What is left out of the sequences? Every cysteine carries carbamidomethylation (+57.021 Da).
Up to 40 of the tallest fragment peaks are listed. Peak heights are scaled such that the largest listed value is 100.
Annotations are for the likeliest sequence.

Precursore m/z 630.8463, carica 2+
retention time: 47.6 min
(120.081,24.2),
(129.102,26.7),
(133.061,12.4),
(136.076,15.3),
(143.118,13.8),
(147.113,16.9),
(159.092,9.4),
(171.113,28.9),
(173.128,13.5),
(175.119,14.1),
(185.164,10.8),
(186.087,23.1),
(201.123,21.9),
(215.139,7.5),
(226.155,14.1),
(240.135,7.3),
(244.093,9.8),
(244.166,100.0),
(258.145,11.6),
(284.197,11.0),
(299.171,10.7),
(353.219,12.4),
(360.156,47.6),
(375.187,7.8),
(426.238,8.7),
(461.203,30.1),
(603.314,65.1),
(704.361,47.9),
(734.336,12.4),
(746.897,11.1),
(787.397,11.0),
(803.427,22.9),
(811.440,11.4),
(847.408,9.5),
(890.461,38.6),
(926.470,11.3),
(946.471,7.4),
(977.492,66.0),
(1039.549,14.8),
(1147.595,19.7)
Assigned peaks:
mz,ion
244.166,y2
977.492,y9
603.314,y5
704.361,y6
360.156,internal-PFD
890.461,y8
461.203,internal-TPFD
171.113,b2
129.102,y1-H2O
120.081,imm. F
803.427,y7
201.123,internal-LS
1147.595,y11
147.113,y1
226.155,y2-H2O
143.118,a2
173.128,internal-LS-CO
353.219,b4-H2O
258.145,internal-GLS
284.197,b3
375.187,internal-SSVT
240.135,internal-GLS-H2O
Peptide: LGLSSVTPFDPK
Probability correct: 99%
Modified residues: none; Chemical formula: C58H93N13O18; Intensity explained: 75%; Bond coverage: 9 of 11; Order not fixed by the main ion series: P8-D10

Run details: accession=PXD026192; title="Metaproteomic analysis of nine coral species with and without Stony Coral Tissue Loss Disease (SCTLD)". Conditions of this sample: organism: Dichocoenia stokesii; material: coral nubbin (tissue with skeleton). The protease here was trypsin. MS instrument: Orbitrap Fusion Lumos.